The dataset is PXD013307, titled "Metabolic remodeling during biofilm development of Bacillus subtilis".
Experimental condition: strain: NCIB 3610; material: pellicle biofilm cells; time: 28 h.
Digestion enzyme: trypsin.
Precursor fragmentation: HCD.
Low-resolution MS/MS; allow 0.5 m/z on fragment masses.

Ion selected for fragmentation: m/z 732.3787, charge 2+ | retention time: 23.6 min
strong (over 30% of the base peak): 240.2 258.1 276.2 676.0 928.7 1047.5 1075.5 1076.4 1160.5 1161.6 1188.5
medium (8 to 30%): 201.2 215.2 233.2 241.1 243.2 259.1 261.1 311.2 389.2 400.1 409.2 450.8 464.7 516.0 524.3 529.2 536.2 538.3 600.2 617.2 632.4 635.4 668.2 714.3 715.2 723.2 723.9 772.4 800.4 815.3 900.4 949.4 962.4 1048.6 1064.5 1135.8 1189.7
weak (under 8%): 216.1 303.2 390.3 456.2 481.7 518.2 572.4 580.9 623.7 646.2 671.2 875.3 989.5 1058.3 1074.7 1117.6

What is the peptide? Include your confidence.
ISQADREQFIEK
How sure: 0.99

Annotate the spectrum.
y2 (276.2); y3 (389.2); y4 (536.2); y7 (949.4); y8 (1064.5); y9 (1135.8); y10^2 (632.4); y11^2 (676.0); b2 (201.2); b4 (400.1); b6 (671.2); b7 (800.4); b8 (928.7); b8^2 (464.7); b9 (1075.5); b9^2 (538.3); b10 (1188.5); y4-H2O (518.2); y5-H2O (646.2); y9-H2O (1117.6); b3-H2O (311.2); b9-NH3 (1058.3); p-H2O^2 (723.2); y3 iso1 (390.3); b9 iso1 (1076.4)

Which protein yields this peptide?
Oligopeptide transport system permease protein AppB (appB, P42062), residues 43 to 54.